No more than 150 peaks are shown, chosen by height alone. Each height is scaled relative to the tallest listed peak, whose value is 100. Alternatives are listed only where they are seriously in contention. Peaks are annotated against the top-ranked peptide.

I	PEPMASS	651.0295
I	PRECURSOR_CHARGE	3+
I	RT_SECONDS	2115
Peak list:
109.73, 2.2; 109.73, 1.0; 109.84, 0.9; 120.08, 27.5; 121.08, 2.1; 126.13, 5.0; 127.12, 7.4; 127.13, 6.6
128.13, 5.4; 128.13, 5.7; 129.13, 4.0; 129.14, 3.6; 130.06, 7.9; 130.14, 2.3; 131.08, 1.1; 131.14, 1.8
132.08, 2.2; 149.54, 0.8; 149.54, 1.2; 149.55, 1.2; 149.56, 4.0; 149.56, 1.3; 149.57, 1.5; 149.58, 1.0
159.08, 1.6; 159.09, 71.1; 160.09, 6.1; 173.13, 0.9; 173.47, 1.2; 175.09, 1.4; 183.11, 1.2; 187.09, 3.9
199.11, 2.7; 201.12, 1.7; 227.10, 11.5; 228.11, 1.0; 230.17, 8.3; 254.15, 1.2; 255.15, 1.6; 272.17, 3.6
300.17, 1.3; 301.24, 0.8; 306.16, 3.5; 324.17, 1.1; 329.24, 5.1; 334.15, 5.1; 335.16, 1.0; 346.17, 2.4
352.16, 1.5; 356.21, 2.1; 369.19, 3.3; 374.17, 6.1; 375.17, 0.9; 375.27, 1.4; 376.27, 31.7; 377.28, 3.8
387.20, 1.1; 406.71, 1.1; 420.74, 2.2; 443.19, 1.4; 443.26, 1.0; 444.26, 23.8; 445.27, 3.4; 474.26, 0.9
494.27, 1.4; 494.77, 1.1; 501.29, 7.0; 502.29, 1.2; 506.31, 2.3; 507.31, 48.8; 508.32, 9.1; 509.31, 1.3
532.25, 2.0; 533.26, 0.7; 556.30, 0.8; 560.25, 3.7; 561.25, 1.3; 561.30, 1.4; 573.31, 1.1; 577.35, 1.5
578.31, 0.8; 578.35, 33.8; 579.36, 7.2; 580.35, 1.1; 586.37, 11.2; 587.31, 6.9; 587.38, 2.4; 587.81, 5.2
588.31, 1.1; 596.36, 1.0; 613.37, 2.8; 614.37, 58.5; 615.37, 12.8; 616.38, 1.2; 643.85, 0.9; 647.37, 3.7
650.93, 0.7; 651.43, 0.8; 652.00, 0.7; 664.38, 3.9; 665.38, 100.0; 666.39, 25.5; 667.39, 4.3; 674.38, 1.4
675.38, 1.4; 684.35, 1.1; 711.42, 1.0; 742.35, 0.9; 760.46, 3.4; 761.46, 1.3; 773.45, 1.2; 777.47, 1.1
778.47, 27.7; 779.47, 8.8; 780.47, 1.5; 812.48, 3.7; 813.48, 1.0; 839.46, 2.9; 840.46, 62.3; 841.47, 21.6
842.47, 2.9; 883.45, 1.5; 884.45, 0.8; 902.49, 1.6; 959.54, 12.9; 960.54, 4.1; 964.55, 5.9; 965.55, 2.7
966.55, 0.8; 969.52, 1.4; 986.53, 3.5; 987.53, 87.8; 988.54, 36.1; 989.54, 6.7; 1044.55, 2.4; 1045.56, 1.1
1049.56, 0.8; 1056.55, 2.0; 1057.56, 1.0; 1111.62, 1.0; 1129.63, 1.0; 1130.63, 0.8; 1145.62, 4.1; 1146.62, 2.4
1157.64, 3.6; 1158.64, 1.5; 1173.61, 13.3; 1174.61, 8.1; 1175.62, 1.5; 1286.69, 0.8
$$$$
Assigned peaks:
| m/z | ion |
|---|---|
| 120.08 | immonium F |
| 121.08 | immonium F iso1 |
| 126.13 | tag reporter |
| 127.12 | tag reporter |
| 127.13 | tag reporter |
| 128.13 | tag reporter |
| 128.13 | tag reporter |
| 129.13 | tag reporter |
| 129.14 | tag reporter |
| 130.14 | tag reporter |
| 131.08 | internal SA-CO |
| 131.14 | tag reporter |
| 159.08 | internal SA |
| 159.09 | immonium W |
| 160.09 | immonium W iso1 |
| 173.13 | internal LS-CO |
| 183.11 | internal LS-H2O |
| 199.11 | internal PE-CO |
| 201.12 | internal LS |
| 227.10 | internal PE |
| 228.11 | internal PE iso1 |
| 230.17 | whole tag |
| 272.17 | internal WL-CO |
| 300.17 | internal WL |
| 301.24 | a1 |
| 306.16 | internal FW-CO |
| 329.24 | b1 |
| 334.15 | internal FW |
| 335.16 | internal FW iso1 |
| 369.19 | internal WLS-H2O |
| 374.17 | internal PEF |
| 375.17 | internal PEF iso1 |
| 376.27 | y1 |
| 377.28 | y1 iso1 |
| 387.20 | internal WLS |
| 444.26 | b2 |
| 445.27 | b2 iso1 |
| 474.26 | y6-NH3 2+ |
| 501.29 | b3 |
| 502.29 | b3 iso1 |
| 507.31 | y2 |
| 508.32 | y2 iso1 |
| 560.25 | internal PEFW |
| 561.25 | internal PEFW iso1 |
| 578.35 | y3 |
| 579.36 | y3 iso1 |
| 586.37 | a4 |
| 587.38 | a4 iso1 |
| 596.36 | b4-H2O |
| 614.37 | b4 |
| 615.37 | b4 iso1 |
| 616.38 | b4 iso2 |
| 647.37 | y4-H2O |
| 665.38 | y4 |
| 666.39 | y4 iso1 |
| 667.39 | y4 iso2 |
| 711.42 | b5 |
| 760.46 | y5-H2O |
| 761.46 | y5-H2O iso1 |
| 778.47 | y5 |
| 779.47 | y5 iso1 |
| 780.47 | y5 iso2 |
| 840.46 | b6 |
| 841.47 | b6 iso1 |
| 842.47 | b6 iso2 |
| 959.54 | a7 |
| 960.54 | a7 iso1 |
| 964.55 | y6 |
| 965.55 | y6 iso1 |
| 966.55 | y6 iso2 |
| 969.52 | b7-H2O |
| 987.53 | b7 |
| 988.54 | b7 iso1 |
| 989.54 | b7 iso2 |
| 1111.62 | y7 |
| 1145.62 | a8 |
| 1146.62 | a8 iso1 |
| 1173.61 | b8 |
| 1174.61 | b8 iso1 |
| 1175.62 | b8 iso2 |
| 1286.69 | b9 |
Match: [TMT6plex]-VN[Deamidated]GIPEFWLSAMK[TMT6plex] - 99%
Mods: a TMT 6/10/11-plex tag on the N-terminus, deamidation on N2 and a TMT 6/10/11-plex tag on K13; Precursor error: -1.2 ppm; Bond coverage: 12 of 12; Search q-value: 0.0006; From protein: Putative nucleosome assembly protein (CTHT_0028090, G0S7G8); Taxon: Chaetomium thermophilum

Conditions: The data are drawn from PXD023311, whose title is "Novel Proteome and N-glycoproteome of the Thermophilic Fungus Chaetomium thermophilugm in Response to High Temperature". The material is from Thermochaetoides thermophila. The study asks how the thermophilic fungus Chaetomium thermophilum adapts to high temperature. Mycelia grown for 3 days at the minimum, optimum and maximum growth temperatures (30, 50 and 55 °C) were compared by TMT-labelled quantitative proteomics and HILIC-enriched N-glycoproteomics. Recorded for this sample: strain: CGMCC 3.17990; material: mycelium; medium: CCM medium; time: 3 days growth; temperature: 30, 50 and 55 °C mixed in one TMT set; fraction: 14. Proteolysis: trypsin. Which instrument and fragmentation? Q Exactive Plus and HCD.